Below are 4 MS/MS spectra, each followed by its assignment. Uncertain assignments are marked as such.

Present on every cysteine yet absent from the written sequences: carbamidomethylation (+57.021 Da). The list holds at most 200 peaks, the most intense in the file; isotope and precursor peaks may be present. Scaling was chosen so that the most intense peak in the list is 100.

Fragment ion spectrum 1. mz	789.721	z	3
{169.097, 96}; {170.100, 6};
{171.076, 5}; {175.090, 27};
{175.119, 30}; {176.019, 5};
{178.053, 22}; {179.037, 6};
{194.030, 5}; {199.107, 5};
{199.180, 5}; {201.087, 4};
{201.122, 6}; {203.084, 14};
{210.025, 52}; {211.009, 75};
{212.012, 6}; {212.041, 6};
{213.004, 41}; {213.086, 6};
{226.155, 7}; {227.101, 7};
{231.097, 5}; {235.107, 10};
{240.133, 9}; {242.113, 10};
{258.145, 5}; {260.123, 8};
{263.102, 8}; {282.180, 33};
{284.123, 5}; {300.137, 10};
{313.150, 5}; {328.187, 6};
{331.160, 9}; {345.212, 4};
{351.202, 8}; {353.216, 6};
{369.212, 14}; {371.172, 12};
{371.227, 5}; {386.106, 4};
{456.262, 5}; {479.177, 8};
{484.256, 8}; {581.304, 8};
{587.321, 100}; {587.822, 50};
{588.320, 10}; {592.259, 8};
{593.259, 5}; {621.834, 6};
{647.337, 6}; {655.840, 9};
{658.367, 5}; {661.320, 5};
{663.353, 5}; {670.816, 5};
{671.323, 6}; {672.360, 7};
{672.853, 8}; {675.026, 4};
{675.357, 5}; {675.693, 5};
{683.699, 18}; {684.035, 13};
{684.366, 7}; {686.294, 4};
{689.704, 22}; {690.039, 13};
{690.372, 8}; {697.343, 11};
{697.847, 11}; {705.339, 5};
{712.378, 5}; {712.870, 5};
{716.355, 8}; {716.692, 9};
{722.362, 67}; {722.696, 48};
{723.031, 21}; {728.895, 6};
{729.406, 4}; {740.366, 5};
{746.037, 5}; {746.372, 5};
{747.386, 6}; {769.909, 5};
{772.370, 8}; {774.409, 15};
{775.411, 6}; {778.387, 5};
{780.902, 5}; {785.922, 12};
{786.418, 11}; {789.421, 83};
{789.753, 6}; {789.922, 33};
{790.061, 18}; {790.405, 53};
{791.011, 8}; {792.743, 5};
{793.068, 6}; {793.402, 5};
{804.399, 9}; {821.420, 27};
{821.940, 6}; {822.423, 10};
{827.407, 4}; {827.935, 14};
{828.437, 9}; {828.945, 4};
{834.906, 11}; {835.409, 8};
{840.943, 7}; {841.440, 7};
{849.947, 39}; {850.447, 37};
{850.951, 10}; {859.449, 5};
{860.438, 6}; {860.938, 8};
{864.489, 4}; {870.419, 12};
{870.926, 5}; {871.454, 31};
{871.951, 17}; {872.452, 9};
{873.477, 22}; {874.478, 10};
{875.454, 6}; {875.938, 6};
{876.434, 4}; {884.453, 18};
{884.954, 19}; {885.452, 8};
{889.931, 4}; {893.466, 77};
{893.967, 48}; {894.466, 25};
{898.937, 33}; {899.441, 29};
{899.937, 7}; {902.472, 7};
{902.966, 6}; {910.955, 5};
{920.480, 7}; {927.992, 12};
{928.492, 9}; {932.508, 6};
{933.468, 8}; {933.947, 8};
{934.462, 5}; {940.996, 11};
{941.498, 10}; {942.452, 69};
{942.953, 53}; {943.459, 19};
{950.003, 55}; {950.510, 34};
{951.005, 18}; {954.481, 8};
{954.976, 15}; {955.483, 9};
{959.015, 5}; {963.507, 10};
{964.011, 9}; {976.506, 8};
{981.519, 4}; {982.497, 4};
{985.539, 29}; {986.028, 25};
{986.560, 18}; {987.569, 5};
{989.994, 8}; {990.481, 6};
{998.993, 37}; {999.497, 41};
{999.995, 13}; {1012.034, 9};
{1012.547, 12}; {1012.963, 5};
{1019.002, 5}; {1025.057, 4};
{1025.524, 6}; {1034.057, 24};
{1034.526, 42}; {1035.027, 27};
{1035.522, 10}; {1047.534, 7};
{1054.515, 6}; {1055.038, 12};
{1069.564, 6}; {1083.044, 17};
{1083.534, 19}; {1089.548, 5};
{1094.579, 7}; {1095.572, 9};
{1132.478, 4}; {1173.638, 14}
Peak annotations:
- y1 +R, 175.119
- y7, 821.420
- y8 +V, 920.480
- y10 +PR, 1173.638
- y10++, 587.321
- y11++ +S[Phospho], 670.816
- y14++ +NLT, 834.906
- y15++ +A, 870.419
- y16++ +G, 898.937
- y17++ +S, 942.452
- y18++ +L, 998.993
- y19++ +A, 1034.526
- y20++ +P, 1083.044
- y20+++, 722.362
- y21+++ +A, 746.037
- b2 +MA, 203.084
- b3 +P, 300.137
- b4 +A, 371.172
- b5 +L, 484.256
- y7-NH3, 804.399
- y8-H2O, 902.472
- y11-H3PO4++, 621.834
- y12-H3PO4++, 672.360
- y13-H3PO4++, 728.895
- y14-H3PO4++, 785.922
- y16-H3PO4++, 849.947
- y16-H2O++, 889.931
- y17-H3PO4++, 893.466
- y17-NH3++, 933.947
- y18-H3PO4++, 950.003
- y18-H2O++, 989.994
- y18-NH3++, 990.481
- y20-H3PO4++, 1034.057
- y21-H3PO4++, 1069.564
- b18-H3PO4++, 873.477
- a2, 175.090
- a5, 456.262
- internal-AP, 169.097
- internal-LS, 201.122
- internal-AY, 235.107
- internal-APA, 240.133
- internal-LSG, 258.145
- internal-PAL, 282.180
- internal-APAL, 353.216
- internal-PALS, 369.212
- internal-AP M+1, 170.100
- y10++ M+1, 587.822
- y10++ M+2, 588.320
- y11++ M+1, 671.323
- y12-H3PO4++ M+1, 672.853
- y20+++ M+1, 722.696
- y20+++ M+2, 723.031
- y13-H3PO4++ M+1, 729.406
- y21+++ M+1, 746.372
- y14-H3PO4++ M+1, 786.418
- y7 M+1, 822.423
- y14++ M+1, 835.409
- y16-H3PO4++ M+1, 850.447
- y16-H3PO4++ M+2, 850.951
- y15++ M+1, 870.926
- y17-H3PO4++ M+1, 893.967
- y17-H3PO4++ M+2, 894.466
- y16++ M+1, 899.441
- y16++ M+2, 899.937
- y17-NH3++ M+1, 934.462
- y17++ M+1, 942.953
- y17++ M+2, 943.459
- y18-H3PO4++ M+1, 950.510
- y18-H3PO4++ M+2, 951.005
- y18++ M+1, 999.497
- y18++ M+2, 999.995
- y19++ M+1, 1035.027
- y19++ M+2, 1035.522
- y20++ M+1, 1083.534
Sequence: MAPALSGANLTS[Phospho]PRVPLSAYDR - 98%
Backbone bonds with an ion: 13 of 21
From protein: Serine/arginine repetitive matrix protein 2 (Srrm2, Q8BTI8)
Species: Mus musculus

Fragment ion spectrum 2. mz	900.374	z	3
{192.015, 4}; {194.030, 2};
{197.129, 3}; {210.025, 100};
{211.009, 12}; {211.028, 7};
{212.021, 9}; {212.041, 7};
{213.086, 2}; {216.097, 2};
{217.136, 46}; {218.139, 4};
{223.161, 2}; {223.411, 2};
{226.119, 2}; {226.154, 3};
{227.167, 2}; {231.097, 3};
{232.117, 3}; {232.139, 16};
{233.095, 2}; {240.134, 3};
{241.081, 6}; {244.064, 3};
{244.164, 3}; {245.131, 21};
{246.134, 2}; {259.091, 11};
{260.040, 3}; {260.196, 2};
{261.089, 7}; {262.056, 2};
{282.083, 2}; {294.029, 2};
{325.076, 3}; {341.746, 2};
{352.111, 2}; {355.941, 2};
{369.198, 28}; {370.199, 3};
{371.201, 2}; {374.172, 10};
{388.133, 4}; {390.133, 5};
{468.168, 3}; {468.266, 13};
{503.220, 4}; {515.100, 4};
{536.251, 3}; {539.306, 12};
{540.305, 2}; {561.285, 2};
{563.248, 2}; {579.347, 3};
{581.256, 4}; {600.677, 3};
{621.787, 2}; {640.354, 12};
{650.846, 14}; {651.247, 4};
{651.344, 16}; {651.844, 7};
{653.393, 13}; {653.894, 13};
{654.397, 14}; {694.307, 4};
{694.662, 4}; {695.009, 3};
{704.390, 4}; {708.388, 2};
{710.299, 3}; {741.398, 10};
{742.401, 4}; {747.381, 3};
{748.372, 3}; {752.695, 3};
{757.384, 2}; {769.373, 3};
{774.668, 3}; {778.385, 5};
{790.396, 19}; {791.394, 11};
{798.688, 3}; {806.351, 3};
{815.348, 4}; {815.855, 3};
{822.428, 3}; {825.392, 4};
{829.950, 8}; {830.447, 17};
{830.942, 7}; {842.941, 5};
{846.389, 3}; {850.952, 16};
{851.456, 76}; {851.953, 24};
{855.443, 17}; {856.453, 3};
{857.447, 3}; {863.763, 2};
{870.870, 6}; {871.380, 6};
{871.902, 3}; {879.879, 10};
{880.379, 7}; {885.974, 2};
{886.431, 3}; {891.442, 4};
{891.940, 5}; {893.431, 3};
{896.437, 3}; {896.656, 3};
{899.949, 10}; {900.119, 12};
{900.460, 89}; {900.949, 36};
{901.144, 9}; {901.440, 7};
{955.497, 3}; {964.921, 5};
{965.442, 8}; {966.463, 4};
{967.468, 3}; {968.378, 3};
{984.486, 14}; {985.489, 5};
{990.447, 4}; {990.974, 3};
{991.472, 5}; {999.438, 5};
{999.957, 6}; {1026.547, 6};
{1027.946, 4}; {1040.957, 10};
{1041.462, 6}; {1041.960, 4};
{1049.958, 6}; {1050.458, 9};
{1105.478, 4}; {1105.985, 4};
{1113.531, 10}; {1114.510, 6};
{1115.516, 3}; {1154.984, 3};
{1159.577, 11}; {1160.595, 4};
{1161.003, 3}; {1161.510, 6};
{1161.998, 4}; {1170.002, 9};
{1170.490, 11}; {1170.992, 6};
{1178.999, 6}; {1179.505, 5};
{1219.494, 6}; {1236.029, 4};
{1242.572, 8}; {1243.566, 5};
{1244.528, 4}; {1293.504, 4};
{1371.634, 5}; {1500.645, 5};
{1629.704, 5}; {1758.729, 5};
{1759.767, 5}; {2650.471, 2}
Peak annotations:
- y2 +GR, 232.139
- y3 +H, 369.198
- y4 +V, 468.266
- y5 +A, 539.306
- y6 +T, 640.354
- y7 +T, 741.398
- y8 +N, 855.443
- y9 +E, 984.486
- y10 +E, 1113.531
- y11 +E, 1242.572
- y11++, 621.787
- y12 +E, 1371.634
- y13 +E, 1500.645
- y14 +E, 1629.704
- y14++, 815.348
- y15 +E, 1758.729
- y15++, 879.879
- y17++ +GI, 964.921
- y22++, 1293.504
- b2 +IM, 245.131
- b3 +E, 374.172
- b4 +E, 503.220
- y4-NH3++, 226.119
- y9-H2O, 966.463
- y14-H2O++, 806.351
- y15-H2O++, 870.870
- y18-H3PO4++, 999.438
- y19-H3PO4++, 1049.958
- y20-NH3++, 1154.984
- y21-H3PO4++, 1178.999
- y21-NH3++, 1219.494
- y22-H3PO4++, 1244.528
- a2, 217.136
- internal-EEE, 388.133
- internal-MEE, 390.133
- a2 M+1, 218.139
- b2 M+1, 246.134
- y3 M+1, 370.199
- y5 M+1, 540.305
- y7 M+1, 742.401
- y14++ M+1, 815.855
- y8 M+1, 856.453
- y8 M+2, 857.447
- y15-H2O++ M+1, 871.380
- y15++ M+1, 880.379
- y9-H2O M+1, 967.468
- y9 M+1, 985.489
- y19-H3PO4++ M+1, 1050.458
- y21-H3PO4++ M+1, 1179.505
- y11 M+1, 1243.566
Sequence: IMEETS[Phospho]GIEEEEEEENTTAVHGR - 95%; else IMEET[Phospho]SGIEEEEEEENTTAVHGR - 5%
Backbone bonds with an ion: 19 of 22
From protein: Bromodomain adjacent to zinc finger domain protein 2A (Baz2a, Q91YE5)
Species: Mus musculus

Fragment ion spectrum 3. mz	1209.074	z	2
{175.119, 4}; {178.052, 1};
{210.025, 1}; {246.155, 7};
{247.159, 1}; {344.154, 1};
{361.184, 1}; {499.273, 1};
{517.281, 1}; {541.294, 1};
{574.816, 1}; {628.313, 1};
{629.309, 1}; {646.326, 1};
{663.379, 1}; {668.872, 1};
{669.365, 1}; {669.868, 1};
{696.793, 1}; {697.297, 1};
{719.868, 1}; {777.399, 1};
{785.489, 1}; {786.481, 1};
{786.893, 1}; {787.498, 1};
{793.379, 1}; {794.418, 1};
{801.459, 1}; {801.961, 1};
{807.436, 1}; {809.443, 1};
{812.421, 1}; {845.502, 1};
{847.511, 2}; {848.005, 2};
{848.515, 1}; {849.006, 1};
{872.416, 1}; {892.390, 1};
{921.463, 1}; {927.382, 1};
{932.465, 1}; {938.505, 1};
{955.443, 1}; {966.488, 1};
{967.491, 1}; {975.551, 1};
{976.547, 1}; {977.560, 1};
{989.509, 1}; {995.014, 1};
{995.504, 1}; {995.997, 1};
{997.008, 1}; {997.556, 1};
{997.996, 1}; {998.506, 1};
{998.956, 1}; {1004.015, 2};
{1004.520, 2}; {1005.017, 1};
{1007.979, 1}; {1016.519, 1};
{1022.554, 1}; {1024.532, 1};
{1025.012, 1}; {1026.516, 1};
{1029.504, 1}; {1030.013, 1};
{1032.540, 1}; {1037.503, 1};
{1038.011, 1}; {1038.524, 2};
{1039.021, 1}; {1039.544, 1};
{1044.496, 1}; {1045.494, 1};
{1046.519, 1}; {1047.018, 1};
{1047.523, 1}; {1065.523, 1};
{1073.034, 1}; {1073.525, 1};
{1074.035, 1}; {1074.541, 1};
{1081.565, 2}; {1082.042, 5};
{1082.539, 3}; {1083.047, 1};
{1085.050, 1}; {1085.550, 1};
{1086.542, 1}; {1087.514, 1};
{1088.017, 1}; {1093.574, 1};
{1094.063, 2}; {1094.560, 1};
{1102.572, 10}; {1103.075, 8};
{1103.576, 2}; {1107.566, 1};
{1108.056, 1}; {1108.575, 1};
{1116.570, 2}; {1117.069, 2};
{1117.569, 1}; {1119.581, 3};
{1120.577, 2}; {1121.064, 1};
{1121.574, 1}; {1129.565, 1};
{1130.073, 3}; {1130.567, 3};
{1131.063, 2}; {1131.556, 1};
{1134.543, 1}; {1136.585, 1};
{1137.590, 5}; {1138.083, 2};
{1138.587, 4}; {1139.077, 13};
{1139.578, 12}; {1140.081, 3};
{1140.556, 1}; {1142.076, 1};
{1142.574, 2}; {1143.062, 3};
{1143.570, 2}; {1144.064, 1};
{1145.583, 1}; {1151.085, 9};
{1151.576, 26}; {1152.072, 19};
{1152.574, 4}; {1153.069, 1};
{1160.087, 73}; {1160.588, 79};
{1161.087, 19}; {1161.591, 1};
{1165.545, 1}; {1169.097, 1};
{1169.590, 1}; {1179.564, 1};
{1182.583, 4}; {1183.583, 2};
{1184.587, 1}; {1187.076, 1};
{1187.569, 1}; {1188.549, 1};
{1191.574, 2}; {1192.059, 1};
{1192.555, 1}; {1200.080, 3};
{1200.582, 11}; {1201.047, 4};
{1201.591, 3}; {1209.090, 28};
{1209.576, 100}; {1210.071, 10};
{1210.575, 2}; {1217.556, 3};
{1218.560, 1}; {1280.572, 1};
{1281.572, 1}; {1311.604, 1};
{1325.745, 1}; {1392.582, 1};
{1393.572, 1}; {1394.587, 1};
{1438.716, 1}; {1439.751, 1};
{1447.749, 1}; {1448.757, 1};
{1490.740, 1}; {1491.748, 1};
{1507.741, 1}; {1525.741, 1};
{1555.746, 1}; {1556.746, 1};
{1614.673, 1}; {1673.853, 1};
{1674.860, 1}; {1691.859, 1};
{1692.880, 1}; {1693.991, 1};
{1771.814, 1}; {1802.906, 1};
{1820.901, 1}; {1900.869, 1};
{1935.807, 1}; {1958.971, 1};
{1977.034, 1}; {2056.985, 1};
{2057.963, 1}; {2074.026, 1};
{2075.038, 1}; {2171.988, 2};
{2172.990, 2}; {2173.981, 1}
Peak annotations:
- y1 +R, 175.119
- y2 +A, 246.155
- y3 +D, 361.184
- y4 +R, 517.281
- y5 +E, 646.326
- y7 +PE, 872.416
- y9 +LT, 1086.542
- y10 +N, 1200.582
- y13 +PID, 1525.741
- y17++, 1004.015
- y18++ +S[Phospho], 1087.514
- y19++ +K, 1151.576
- b7, 892.390
- b10 +PID, 1217.556
- b15, 1771.814
- b16 +E, 1900.869
- b17 +R, 2056.985
- b18 +D, 2171.988
- y3-NH3, 344.154
- y4-H2O, 499.273
- y5-H2O, 628.313
- y5-NH3, 629.309
- y8-H2O, 955.443
- y10-H2O, 1182.583
- y13-H2O, 1507.741
- y17-H2O++, 995.014
- y17-NH3++, 995.504
- y18-H3PO4++, 1038.524
- y19-H3PO4++, 1102.572
- y19-H2O++, 1142.574
- b7-H3PO4, 794.418
- b10-H3PO4, 1119.581
- b13-H3PO4, 1447.749
- b15-H3PO4, 1673.853
- b16-H3PO4, 1802.906
- b17-H3PO4, 1958.971
- b18-H3PO4, 2074.026
- b18-H3PO4++, 1037.503
- b19-H3PO4++, 1073.034
- precursor-H3PO4++, 1160.087
- precursor-H2O++, 1200.080
- precursor++, 1209.090
- y2 M+1, 247.159
- y17-NH3++ M+1, 995.997
- y17++ M+1, 1004.520
- y17++ M+2, 1005.017
- b18-H3PO4++ M+1, 1038.011
- y18-H3PO4++ M+1, 1039.021
- b19-H3PO4++ M+1, 1073.525
- b19-H3PO4++ M+2, 1074.035
- b19-H3PO4++ M+3, 1074.541
- y18++ M+1, 1088.017
- y19-H3PO4++ M+1, 1103.075
- y19-H3PO4++ M+2, 1103.576
- b10-H3PO4 M+1, 1120.577
- b10-H3PO4 M+2, 1121.574
- y19-H2O++ M+1, 1143.062
- y19-H2O++ M+2, 1143.570
- y19-H2O++ M+3, 1144.064
- y19++ M+1, 1152.072
- y19++ M+2, 1152.574
- y19++ M+3, 1153.069
- precursor-H3PO4++ M+1, 1160.588
- precursor-H3PO4++ M+2, 1161.087
- precursor-H3PO4++ M+3, 1161.591
- y10-H2O M+1, 1183.583
- y10-H2O M+2, 1184.587
- y10 M+1, 1201.591
- b10 M+1, 1218.560
- b13-H3PO4 M+1, 1448.757
- b15-H3PO4 M+1, 1674.860
- b17 M+1, 2057.963
- b18-H3PO4 M+1, 2075.038
- b18 M+1, 2172.990
- b18 M+2, 2173.981
Sequence: DKS[Phospho]PVREPIDNLTPEERDAR - 60%; else DKSPVREPIDNLT[Phospho]PEERDAR - 40%
From protein: RNA-binding protein 39 (Rbm39, Q8VH51)
Species: Mus musculus

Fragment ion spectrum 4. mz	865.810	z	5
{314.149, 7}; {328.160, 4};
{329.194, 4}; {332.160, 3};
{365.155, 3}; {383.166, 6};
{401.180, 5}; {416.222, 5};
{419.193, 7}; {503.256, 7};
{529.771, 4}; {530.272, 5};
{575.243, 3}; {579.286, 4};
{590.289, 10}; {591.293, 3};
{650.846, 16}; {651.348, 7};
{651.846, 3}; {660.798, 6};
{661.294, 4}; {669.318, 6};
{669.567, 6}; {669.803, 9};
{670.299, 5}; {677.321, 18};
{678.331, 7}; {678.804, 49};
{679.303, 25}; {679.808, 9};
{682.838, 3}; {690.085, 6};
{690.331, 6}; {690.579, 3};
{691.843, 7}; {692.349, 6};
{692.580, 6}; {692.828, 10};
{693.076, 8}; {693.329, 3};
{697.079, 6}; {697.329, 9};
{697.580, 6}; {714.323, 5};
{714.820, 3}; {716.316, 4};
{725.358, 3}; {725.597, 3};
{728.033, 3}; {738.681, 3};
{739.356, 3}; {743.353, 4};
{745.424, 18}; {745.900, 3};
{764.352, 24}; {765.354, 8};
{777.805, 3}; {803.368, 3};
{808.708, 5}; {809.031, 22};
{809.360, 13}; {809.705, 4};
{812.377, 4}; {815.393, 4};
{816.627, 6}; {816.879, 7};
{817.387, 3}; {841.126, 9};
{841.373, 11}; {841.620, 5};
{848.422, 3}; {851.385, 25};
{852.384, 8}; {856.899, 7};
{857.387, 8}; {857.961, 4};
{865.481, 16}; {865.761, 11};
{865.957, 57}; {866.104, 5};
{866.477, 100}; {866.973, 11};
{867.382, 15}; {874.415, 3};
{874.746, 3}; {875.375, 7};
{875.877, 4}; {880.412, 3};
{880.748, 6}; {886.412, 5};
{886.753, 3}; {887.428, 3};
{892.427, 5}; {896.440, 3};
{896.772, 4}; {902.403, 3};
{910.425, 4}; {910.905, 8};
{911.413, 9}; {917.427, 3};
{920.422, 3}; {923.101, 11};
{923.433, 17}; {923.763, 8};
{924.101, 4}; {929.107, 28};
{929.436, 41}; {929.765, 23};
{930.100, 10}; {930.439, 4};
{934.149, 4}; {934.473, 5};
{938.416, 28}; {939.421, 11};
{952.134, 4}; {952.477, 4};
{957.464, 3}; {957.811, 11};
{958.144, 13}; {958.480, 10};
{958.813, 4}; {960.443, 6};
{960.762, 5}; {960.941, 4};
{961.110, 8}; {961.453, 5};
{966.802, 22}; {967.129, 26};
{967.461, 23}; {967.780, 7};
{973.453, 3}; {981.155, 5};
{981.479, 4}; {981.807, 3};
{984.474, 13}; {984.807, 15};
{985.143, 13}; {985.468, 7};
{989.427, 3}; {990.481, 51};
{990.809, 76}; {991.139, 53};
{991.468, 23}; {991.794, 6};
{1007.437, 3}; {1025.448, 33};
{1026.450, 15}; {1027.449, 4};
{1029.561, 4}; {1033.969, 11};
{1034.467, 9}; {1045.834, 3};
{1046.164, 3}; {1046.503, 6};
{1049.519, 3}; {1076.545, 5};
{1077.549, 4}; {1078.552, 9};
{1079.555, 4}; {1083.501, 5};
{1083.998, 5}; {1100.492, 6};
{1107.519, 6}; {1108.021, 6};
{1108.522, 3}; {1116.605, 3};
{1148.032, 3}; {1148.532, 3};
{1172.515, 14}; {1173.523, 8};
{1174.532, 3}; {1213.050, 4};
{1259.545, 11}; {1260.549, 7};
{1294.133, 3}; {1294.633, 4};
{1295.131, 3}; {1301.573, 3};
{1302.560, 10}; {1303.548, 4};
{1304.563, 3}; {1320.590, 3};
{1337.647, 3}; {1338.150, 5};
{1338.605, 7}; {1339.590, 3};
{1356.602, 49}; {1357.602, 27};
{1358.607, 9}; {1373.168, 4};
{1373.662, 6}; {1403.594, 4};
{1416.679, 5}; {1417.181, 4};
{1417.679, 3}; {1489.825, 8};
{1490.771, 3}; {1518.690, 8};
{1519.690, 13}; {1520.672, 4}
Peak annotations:
- y3 +GPR, 329.194
- y4 +S, 416.222
- y5 +S, 503.256
- y6 +S, 590.289
- y7 +S, 677.321
- y8 +S, 764.352
- y9 +S, 851.385
- y10 +S, 938.416
- y11 +S, 1025.448
- y12 +F, 1172.515
- y13 +S, 1259.545
- y14 +P, 1356.602
- y14++, 678.804
- y15++ +A, 714.323
- b20++, 1107.519
- b20+++, 738.681
- b25+++, 886.412
- b26+++ +Q, 929.107
- b27+++ +L, 966.802
- b28+++ +A, 990.481
- y11-H2O, 1007.437
- y14-H2O++, 669.803
- b4-H3PO4, 365.155
- b14-H3PO4++, 691.843
- internal-PSF-H2O, 314.149
- internal-PSF, 332.160
- internal-PSFS, 419.193
- y6 M+1, 591.293
- y14-H2O++ M+1, 670.299
- y7 M+1, 678.331
- y14++ M+1, 679.303
- y14++ M+2, 679.808
- b14-H3PO4++ M+1, 692.349
- y15++ M+1, 714.820
- y8 M+1, 765.354
- y9 M+1, 852.384
- b25+++ M+1, 886.753
- b26+++ M+1, 929.436
- b26+++ M+2, 929.765
- b26+++ M+3, 930.100
- y10 M+1, 939.421
- b27+++ M+1, 967.129
- b27+++ M+2, 967.461
- b27+++ M+3, 967.780
- b28+++ M+1, 990.809
- b28+++ M+2, 991.139
- b28+++ M+3, 991.468
- y11 M+1, 1026.450
- y11 M+2, 1027.449
- b20++ M+1, 1108.021
- b20++ M+2, 1108.522
- y12 M+1, 1173.523
- y12 M+2, 1174.532
- y13 M+1, 1260.549
- y14 M+1, 1357.602
- y14 M+2, 1358.607
Sequence: HSAS[Phospho]PVVFSSARSSPKEELHPTASSQLAPSFSSSSSSSSGPR - 50%; else HSASPVVFS[Phospho]SARSSPKEELHPTASSQLAPSFSSSSSSSSGPR - 15%; else HS[Phospho]ASPVVFSSARSSPKEELHPTASSQLAPSFSSSSSSSSGPR - 15%; else HSASPVVFSSARSS[Phospho]PKEELHPTASSQLAPSFSSSSSSSSGPR - 10%
From protein: Signal-induced proliferation-associated 1-like protein 1 (Sipa1l1, Q8C0T5)
Species: Mus musculus

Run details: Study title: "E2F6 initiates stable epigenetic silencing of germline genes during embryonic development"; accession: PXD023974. The sample was obtained from Mus musculus. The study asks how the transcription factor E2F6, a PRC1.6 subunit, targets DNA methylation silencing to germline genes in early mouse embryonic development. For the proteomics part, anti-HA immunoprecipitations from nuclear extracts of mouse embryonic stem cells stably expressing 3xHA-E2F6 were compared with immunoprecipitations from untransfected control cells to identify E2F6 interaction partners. Anti-HA microbead immunoprecipitation from 1 mg nuclear extract, SDS elution, methanol/ammonium acetate precipitation, trypsin digestion; nanoLC-MS/MS on EASY-nLC 1000 with Q Exactive Plus, 160 min gradient; Mascot/Proline identification, spectral count quantification. The instrument in this experiment was Q Exactive Plus.